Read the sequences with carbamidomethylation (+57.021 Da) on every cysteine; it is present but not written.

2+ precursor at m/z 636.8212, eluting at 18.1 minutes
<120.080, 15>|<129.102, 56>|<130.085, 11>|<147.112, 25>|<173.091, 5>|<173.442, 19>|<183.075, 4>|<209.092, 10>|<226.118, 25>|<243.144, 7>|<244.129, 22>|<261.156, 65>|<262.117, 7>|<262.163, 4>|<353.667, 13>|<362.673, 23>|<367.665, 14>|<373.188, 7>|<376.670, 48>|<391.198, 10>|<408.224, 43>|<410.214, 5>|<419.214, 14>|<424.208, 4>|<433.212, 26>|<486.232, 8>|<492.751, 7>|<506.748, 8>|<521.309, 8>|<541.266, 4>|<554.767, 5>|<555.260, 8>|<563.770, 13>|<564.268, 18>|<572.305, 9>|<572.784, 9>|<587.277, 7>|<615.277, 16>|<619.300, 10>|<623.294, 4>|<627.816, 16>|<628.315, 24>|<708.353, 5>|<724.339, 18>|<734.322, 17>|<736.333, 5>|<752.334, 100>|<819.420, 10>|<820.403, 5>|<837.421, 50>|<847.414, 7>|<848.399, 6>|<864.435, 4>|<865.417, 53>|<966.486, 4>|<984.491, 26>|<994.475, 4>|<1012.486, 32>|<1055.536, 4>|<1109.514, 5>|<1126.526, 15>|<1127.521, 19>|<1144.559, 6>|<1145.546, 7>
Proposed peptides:
1. EAEREHIFNK (0.99)
Modified residues: none
Chemical formula: C55H85N17O18
Precursor mass error: +1.6 ppm
Explained intensity: 78%
Protein match: Transcription termination/antitermination protein NusA (nusA, D5RDJ3)
Protein's organism: Fusobacterium nucleatum
Measured neutral mass: 1271.628 Da
Stretches of unproven order: A2-R4
Marked peaks: 147.112 y(1), 261.156 y(2), 408.224 y(3), 521.309 y(4), 572.305 y(9) 2+, 486.232 b(4), 615.277 b(5), 752.334 b(6), 376.670 b(6) 2+, 865.417 b(7), 433.212 b(7) 2+, 1012.486 b(8), 506.748 b(8) 2+, 1126.526 b(9), 563.770 b(9) 2+, 129.102 y(1)-H2O, 130.085 y(1)-NH3, 243.144 y(2)-H2O, 244.129 y(2)-NH3, 391.198 y(3)-NH3, 1055.536 y(8)-NH3, 183.075 b(2)-H2O, 734.322 b(6)-H2O, 367.665 b(6)-H2O 2+, 847.414 b(7)-H2O, 424.208 b(7)-H2O 2+, 994.475 b(8)-H2O, 554.767 b(9)-H2O 2+, 555.260 b(9)-NH3 2+, 173.091 a(2), 587.277 a(5), 724.339 a(6), 837.421 a(7), 984.491 a(8), 627.816 precursor-H2O 2+, 262.117 internal-FN, 120.080 F immonium, 628.315 precursor-H2O 2+ isotope, 1127.521 b(9) isotope

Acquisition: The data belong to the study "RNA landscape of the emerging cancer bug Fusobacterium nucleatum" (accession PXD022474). The analysed material came from Fusobacterium nucleatum subsp. nucleatum ATCC 23726. Recorded for this sample: strain: ATCC 23726. Cleaved with trypsin. Instrument and fragmentation method: Orbitrap Fusion, HCD.